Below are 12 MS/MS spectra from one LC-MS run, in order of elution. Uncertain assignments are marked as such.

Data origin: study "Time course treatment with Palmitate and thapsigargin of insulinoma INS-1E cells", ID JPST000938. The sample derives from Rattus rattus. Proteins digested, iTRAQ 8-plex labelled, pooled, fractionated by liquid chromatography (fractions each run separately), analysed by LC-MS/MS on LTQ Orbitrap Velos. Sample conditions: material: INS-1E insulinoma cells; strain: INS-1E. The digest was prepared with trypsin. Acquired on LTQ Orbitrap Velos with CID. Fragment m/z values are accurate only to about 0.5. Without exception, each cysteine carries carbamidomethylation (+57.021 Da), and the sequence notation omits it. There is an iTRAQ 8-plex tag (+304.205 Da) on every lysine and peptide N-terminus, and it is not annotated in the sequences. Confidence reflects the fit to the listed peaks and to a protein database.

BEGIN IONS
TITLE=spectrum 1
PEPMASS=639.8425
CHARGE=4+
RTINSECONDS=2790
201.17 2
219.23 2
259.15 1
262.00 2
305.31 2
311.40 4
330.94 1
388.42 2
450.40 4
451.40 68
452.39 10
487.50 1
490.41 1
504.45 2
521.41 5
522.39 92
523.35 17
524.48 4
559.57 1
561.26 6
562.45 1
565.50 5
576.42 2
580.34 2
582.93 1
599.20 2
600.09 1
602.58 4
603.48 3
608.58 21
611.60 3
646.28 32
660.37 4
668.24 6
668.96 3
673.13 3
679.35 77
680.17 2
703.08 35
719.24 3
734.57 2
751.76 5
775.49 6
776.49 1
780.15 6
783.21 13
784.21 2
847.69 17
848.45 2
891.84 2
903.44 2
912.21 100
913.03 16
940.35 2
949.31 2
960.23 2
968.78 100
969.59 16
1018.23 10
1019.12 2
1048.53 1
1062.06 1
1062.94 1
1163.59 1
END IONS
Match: GQAVDYD(-h2o)GSRTQEEIVAK
Est. probability: 0.30
Runners-up: GQAVDYDGSRT(-h2o)QEEIVAK (confidence 0.25); GQAVDYDGS(-h2o)RTQEEIVAK (confidence 0.20); GQAVDYDGSRTQE(-h2o)EIVAK (confidence 0.05)
Localization is not certain.
Explained peaks (best match): y1 = 451.40, y2 = 522.39, y3 2+ = 311.40, y4 = 734.57, y8 2+ = 611.60, y13 2+ = 891.84, y14 2+ = 949.31, b4 = 660.37, b5 = 775.49, b10 2+ = 668.24, b11 2+ = 719.24, b12 2+ = 783.21, b13 2+ = 847.69, b14 2+ = 912.21, b15 2+ = 968.78, b16 2+ = 1018.23, y2-H2O = 504.45, y1 iso1 = 452.39, y2 iso1 = 523.35, b5 iso1 = 776.49

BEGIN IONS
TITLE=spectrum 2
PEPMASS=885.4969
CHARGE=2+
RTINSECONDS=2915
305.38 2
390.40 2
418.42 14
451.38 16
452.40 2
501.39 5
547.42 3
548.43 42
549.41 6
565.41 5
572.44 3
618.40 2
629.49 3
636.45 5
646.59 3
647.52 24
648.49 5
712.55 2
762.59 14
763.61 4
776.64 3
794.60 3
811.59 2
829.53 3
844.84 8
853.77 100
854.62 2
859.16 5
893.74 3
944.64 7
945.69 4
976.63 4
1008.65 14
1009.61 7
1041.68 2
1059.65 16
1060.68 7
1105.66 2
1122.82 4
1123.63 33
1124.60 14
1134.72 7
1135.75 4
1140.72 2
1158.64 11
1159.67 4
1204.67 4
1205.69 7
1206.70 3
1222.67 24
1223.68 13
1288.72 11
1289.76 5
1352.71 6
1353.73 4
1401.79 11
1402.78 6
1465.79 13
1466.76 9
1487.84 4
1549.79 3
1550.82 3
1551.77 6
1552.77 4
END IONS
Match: IM(ox)AGTVDDVPK
Est. probability: 0.99
Monoisotopic mass: 1768.9854 Da; Protein: Malectin (Mlec, Q5FVQ4); Termini: one end was not made by the enzyme
Explained peaks: y1 = 451.38, y2 = 548.43, y3 = 647.52, y4 = 762.59, y6 = 976.63, y8 = 1134.72, y9 = 1205.69, y10 = 1352.71, b1 = 418.42, b2 = 565.41, b3 = 636.45, b5 = 794.60, b7 = 1008.65, b8 = 1123.63, b9 = 1222.67, y3-H2O = 629.49, y7-H2O = 1059.65, b2-H2O = 547.42, b3-H2O = 618.40, b5-H2O = 776.64, b8-H2O = 1105.66, b9-H2O = 1204.67, a1 = 390.40, y1 iso1 = 452.40, y2 iso1 = 549.41, y3 iso1 = 648.49, y4 iso1 = 763.61, b7 iso1 = 1009.61, b8 iso1 = 1124.60, y8 iso1 = 1135.75, y9 iso1 = 1206.70, b9 iso1 = 1223.68, y10 iso1 = 1353.73

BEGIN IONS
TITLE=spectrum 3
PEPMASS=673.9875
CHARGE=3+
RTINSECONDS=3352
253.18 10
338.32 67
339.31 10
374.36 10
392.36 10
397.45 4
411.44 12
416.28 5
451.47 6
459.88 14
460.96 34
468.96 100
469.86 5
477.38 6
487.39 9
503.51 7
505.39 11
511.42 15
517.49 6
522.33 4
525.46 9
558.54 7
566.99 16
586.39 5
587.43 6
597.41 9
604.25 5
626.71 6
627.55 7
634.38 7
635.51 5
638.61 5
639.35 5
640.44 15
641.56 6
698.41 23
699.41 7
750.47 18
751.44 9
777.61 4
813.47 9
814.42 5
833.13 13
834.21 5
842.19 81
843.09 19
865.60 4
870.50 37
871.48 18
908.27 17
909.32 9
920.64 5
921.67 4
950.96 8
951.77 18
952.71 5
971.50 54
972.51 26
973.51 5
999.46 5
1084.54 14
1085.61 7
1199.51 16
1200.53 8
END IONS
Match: SLYH(ox)DITGDTSGDYR
Est. probability: 0.70
Explained peaks: y2 = 338.32, y5 = 597.41, y6 = 698.41, y7 = 813.47, y8 = 870.50, y9 = 971.50, y10 = 1084.54, y11 = 1199.51, b1 = 392.36, b2 = 505.39, b4 2+ = 411.44, b5 2+ = 468.96, b6 2+ = 525.46, b13 2+ = 842.19, b2-H2O = 487.39, b7-H2O 2+ = 566.99, b13-H2O 2+ = 833.13, a3 = 640.44, y6 iso1 = 699.41, y7 iso1 = 814.42, y8 iso1 = 871.48, y9 iso1 = 972.51, y10 iso1 = 1085.61, y11 iso1 = 1200.53

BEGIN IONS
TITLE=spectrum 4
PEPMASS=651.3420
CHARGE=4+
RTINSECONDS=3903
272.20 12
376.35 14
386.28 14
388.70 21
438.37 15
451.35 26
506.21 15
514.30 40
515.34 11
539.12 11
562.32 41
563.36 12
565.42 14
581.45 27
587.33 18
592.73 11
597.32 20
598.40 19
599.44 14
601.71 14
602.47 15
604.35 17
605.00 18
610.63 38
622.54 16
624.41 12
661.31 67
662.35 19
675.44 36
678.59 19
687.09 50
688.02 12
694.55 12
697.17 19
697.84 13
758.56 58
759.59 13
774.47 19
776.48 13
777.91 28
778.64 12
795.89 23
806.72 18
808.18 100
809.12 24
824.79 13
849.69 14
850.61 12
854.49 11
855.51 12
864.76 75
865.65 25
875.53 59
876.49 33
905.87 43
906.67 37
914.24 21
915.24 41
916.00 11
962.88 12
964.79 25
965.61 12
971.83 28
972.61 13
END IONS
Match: AGELTED(-h2o)EVERVITIM(ox)QNPR
Est. probability: 0.45
Runners-up: AGELTEDE(-h2o)VERVITIM(ox)QNPR (confidence 0.20); AGELTEDEVE(-h2o)RVITIM(ox)QNPR (confidence 0.10); AGELTE(-h2o)DEVERVITIM(ox)QNPR (confidence 0.05)
Localization is not certain.
Explained peaks (best match): y2 = 272.20, y3 = 386.28, y4 = 514.30, y5 = 661.31, y6 = 774.47, y7 = 875.53, y7 2+ = 438.37, y10 2+ = 622.54, y11 2+ = 687.09, y14 2+ = 849.69, y15 2+ = 914.24, y16 2+ = 964.79, b1 = 376.35, b3 = 562.32, b4 = 675.44, b5 = 776.48, b11 2+ = 758.56, b12 2+ = 808.18, b13 2+ = 864.76, b14 2+ = 915.24, b15 2+ = 971.83, y4 iso1 = 515.34, b3 iso1 = 563.36, y5 iso1 = 662.35, y7 iso1 = 876.49

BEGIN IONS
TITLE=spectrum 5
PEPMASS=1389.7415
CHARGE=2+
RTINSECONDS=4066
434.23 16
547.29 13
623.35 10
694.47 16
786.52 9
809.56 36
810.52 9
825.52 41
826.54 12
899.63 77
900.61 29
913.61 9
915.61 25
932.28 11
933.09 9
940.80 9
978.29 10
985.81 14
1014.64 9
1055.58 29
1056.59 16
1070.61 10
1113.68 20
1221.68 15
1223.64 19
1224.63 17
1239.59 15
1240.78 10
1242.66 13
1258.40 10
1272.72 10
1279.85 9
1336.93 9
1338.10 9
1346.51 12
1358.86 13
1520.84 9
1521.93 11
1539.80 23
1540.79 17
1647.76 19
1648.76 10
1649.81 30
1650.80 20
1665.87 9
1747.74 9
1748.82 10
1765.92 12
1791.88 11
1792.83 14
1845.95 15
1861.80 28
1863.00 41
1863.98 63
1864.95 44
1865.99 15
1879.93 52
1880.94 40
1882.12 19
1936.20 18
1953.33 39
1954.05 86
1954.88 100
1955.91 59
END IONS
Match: unassigned

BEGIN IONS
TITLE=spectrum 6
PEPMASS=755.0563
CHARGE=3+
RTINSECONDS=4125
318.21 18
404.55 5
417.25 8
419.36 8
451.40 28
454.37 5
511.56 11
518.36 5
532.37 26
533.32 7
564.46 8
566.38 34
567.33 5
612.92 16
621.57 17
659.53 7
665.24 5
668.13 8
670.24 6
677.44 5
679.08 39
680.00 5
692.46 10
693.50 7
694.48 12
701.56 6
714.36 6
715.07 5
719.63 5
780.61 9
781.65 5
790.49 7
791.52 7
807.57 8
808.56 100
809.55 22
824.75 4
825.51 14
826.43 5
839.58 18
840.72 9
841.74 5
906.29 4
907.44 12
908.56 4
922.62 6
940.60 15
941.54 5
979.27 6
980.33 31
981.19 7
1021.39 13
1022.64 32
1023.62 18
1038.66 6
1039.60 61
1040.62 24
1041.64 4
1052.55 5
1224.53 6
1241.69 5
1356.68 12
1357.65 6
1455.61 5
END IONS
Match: NICFTVW(ox)DVGGQDK
Est. probability: 0.75
Explained peaks: y1 = 451.40, y2 = 566.38, y3 = 694.48, y5 = 808.56, y6 2+ = 454.37, y7 = 1022.64, y8 2+ = 612.92, b1 = 419.36, b2 = 532.37, b3 = 692.46, b4 = 839.58, b5 = 940.60, b6 = 1039.60, b7 = 1241.69, b7 2+ = 621.57, b8 = 1356.68, b8 2+ = 679.08, y3-NH3 = 677.44, y5-H2O = 790.49, b5-H2O = 922.62, b2 iso1 = 533.32, y2 iso1 = 567.33, y5 iso1 = 809.55, b4 iso1 = 840.72, b5 iso1 = 941.54, y7 iso1 = 1023.62, b6 iso1 = 1040.62, b8 iso1 = 1357.65

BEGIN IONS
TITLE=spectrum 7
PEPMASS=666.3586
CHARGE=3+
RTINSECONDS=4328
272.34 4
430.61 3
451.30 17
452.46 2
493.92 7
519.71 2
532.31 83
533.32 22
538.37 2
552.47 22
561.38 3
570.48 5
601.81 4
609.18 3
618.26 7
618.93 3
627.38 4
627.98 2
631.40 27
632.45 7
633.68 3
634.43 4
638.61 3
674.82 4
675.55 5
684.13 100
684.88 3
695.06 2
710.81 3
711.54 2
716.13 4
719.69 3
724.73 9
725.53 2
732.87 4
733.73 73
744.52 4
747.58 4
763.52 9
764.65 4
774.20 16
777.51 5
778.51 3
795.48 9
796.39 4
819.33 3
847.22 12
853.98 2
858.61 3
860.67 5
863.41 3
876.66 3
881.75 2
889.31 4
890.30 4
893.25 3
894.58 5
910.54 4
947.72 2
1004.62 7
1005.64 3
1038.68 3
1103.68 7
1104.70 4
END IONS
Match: DLTEFQTNLVPYPR
Est. probability: 0.99
Monoisotopic mass: 1996.0572 Da; Termini: one end was not made by the enzyme
Explained peaks: y2 = 272.34, y4 = 532.31, y5 = 631.40, y6 = 744.52, y7 = 858.61, y12 2+ = 732.87, b3 = 634.43, b4 = 763.52, b5 = 910.54, b6 = 1038.68, b8 2+ = 627.38, b9 2+ = 684.13, b10 2+ = 733.73, b10-H2O 2+ or y12-NH3 2+ = 724.73, y5 iso1 = 632.45, b4 iso1 = 764.65

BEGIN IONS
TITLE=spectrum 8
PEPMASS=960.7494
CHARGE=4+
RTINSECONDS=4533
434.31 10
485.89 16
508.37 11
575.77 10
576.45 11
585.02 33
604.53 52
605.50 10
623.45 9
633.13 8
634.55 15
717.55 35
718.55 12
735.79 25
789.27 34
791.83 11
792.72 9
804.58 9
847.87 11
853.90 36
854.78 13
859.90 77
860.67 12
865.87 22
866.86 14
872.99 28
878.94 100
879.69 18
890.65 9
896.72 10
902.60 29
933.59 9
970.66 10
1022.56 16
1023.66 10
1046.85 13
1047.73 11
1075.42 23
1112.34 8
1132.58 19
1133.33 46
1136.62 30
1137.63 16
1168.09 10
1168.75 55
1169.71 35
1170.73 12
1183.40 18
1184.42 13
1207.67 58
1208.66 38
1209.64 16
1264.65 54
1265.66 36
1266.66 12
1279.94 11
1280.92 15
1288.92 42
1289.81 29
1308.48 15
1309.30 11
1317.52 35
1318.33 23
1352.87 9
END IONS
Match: EGLLSM(ox)ANAGPNTN(deam)GSQFFITTVPTPHLDGK
Est. probability: 0.80
Runners-up: EGLLSM(ox)ANAGPN(deam)TNGSQFFITTVPTPHLDGK (confidence 0.05)
Localization is not certain.
Explained peaks (best match): y2 = 508.37, y3 = 623.45, y6 = 970.66, y6 2+ = 485.89, y8 = 1168.75, y8 2+ = 585.02, y9 2+ = 634.55, y16 2+ = 1046.85, y17 2+ = 1075.42, y18 2+ = 1132.58, y19 2+ = 1183.40, y19 3+ = 789.27, y21 2+ = 1288.92, y21 3+ = 859.90, y22 2+ = 1317.52, y22 3+ = 878.94, y23 2+ = 1352.87, b1 = 434.31, b4 = 717.55, b5 = 804.58, b7 = 1022.56, b8 = 1136.62, b9 = 1207.67, b10 = 1264.65, b6-H2O = 933.59, a3 = 576.45, b3 or b9 2+ = 604.53, b4 iso1 = 718.55, b7 iso1 = 1023.66, b8 iso1 = 1137.63, y8 iso1 = 1169.71, b9 iso1 = 1208.66, b10 iso1 = 1265.66

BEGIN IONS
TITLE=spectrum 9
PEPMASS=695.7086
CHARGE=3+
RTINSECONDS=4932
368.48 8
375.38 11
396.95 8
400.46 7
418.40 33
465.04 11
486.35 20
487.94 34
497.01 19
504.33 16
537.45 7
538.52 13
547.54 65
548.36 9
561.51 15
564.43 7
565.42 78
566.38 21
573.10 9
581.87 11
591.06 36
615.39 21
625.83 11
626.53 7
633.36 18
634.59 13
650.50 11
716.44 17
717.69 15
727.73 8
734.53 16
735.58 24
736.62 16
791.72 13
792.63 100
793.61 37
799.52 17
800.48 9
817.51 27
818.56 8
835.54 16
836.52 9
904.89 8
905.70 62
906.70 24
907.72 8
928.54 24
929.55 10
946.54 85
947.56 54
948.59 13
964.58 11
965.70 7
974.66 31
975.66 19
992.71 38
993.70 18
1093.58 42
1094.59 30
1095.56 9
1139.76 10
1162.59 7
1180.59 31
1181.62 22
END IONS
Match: LFIGGLSFET(-h2o)TEESLR
Est. probability: 0.35
Runners-up: LFIGGLSFE(-h2o)TTEESLR (confidence 0.25); LFIGGLSFETT(-h2o)EESLR (confidence 0.20)
Localization is not certain.
Explained peaks (best match): y3 = 375.38, y4 = 504.33, y5 = 633.36, y6 = 734.53, y7 = 817.51, y8 = 946.54, y9 = 1093.58, y9 2+ = 547.54, y10 = 1180.59, y10 2+ = 591.06, b1 = 418.40, b2 = 565.42, b4 = 735.58, b5 = 792.63, b6 = 905.70, b7 = 992.71, b8 = 1139.76, b12 2+ = 791.72, y4-H2O = 486.35, y5-H2O = 615.39, y6-H2O = 716.44, y7-H2O = 799.52, y8-H2O = 928.54, y9-H2O 2+ = 538.52, y10-H2O = 1162.59, b7-H2O = 974.66, b8-H2O 2+ = 561.51, a2 = 537.45, a3 = 650.50, b2 iso1 = 566.38, b5 iso1 = 793.61, y7 iso1 = 818.56, b6 iso1 = 906.70, y8-H2O iso1 = 929.55, y8 iso1 = 947.56, b7-H2O iso1 = 975.66, b7 iso1 = 993.70, y9 iso1 = 1094.59, y10 iso1 = 1181.62

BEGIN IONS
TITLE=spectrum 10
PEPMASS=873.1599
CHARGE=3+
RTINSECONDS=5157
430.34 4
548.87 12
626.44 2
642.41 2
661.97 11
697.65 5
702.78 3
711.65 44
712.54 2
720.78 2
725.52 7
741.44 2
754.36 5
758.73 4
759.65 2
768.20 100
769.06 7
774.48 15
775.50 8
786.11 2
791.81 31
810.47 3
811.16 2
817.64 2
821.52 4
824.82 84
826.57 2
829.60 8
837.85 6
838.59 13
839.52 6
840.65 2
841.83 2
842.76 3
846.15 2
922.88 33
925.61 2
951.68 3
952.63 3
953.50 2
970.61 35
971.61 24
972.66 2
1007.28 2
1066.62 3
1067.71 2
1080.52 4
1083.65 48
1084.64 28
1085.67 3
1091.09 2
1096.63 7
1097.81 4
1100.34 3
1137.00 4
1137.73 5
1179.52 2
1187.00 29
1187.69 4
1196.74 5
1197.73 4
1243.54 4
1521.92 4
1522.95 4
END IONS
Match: HIADLAGNPEVILPVPAFNVIN
Est. probability: 0.99
Monoisotopic mass: 2616.4582 Da; Termini: one end was not made by the enzyme
Explained peaks: y7 = 774.48, y9 = 970.61, y10 = 1083.65, y11 = 1196.74, y14 = 1521.92, b3 = 626.44, b4 = 741.44, b6 = 925.61, b8 = 1096.63, b8 2+ = 548.87, b10 2+ = 661.97, b11 2+ = 711.65, b12 2+ = 768.20, b13 2+ = 824.82, b15 2+ = 922.88, b20 2+ = 1187.00, y10-NH3 = 1066.62, y7 iso1 = 775.50, y9 iso1 = 971.61, y10-NH3 iso1 = 1067.71, y10 iso1 = 1084.64, b8 iso1 = 1097.81, y11 iso1 = 1197.73, y14 iso1 = 1522.95

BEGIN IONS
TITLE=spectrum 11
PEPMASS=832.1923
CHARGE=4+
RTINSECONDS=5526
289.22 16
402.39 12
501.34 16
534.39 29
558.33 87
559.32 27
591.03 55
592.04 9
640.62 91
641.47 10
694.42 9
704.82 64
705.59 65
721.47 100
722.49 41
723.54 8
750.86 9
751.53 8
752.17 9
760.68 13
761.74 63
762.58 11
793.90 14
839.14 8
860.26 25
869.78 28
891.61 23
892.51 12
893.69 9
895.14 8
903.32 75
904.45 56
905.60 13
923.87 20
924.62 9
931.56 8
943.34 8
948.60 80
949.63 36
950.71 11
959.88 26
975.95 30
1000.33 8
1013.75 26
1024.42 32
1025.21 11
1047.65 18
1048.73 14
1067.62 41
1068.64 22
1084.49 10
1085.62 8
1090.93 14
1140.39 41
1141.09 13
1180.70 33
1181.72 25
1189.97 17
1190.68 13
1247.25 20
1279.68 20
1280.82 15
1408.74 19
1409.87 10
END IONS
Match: LM(ox)EPIYLVEIQCP(ox)EQVVGGIYGVLNR
Est. probability: 0.65
Explained peaks: y2 = 289.22, y3 = 402.39, y4 = 501.34, y5 = 558.33, y6 = 721.47, y8 = 891.61, y9 = 948.60, y10 = 1047.65, y15 2+ = 839.14, y16 2+ = 903.32, y17 2+ = 959.88, y18 2+ = 1024.42, b3 = 694.42, b6 = 1067.62, b7 = 1180.70, b7 2+ = 591.03, b8 = 1279.68, b8 2+ = 640.62, b9 = 1408.74, b15 2+ = 1090.93, b16 2+ = 1140.39, b17 2+ = 1189.97, y9-NH3 = 931.56, y5 iso1 = 559.32, y6 iso1 = 722.49, y8 iso1 = 892.51, y9 iso1 = 949.63, y10 iso1 = 1048.73, b6 iso1 = 1068.64, b7 iso1 = 1181.72, b8 iso1 = 1280.82, b9 iso1 = 1409.87

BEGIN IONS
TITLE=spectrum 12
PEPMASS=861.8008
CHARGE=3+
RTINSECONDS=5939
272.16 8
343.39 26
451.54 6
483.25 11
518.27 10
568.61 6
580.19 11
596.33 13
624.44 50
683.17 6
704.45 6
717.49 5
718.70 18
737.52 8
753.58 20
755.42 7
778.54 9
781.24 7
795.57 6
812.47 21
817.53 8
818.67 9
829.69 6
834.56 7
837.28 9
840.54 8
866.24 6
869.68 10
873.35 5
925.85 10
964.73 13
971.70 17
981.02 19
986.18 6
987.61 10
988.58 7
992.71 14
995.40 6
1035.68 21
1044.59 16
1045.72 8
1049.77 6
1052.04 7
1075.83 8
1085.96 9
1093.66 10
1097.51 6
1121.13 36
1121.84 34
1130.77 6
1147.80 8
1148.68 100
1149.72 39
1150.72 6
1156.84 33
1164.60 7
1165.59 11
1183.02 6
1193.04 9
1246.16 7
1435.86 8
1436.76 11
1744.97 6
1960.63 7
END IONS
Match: N(deam)GFLNLALPFFGFSEPLAAPR
Est. probability: 0.85
Runners-up: NGFLN(deam)LALPFFGFSEPLAAPR (confidence 0.05)
Localization is not certain.
Monoisotopic mass: 2582.3840 Da; Protein: Ubiquitin-like modifier-activating enzyme 1 (Uba1, Q5U300)
Explained peaks (best match): y2 = 272.16, y3 = 343.39, y7 = 753.58, y8 = 840.54, y9 = 987.61, y10 = 1044.59, y13 = 1435.86, y13 2+ = 718.70, b4 = 737.52, b6 = 964.73, b7 = 1035.68, b8 = 1148.68, b17 2+ = 1085.96, b18 2+ = 1121.13, b19 2+ = 1156.84, b5-NH3 = 834.56, b8-H2O = 1130.77, b19-H2O 2+ = 1147.80, y11 2+ or a3 = 596.33, y6 or b3 = 624.44, b15-H2O 2+ or y18-H2O 2+ = 971.70, y9 iso1 = 988.58, y10 iso1 = 1045.72, b8 iso1 = 1149.72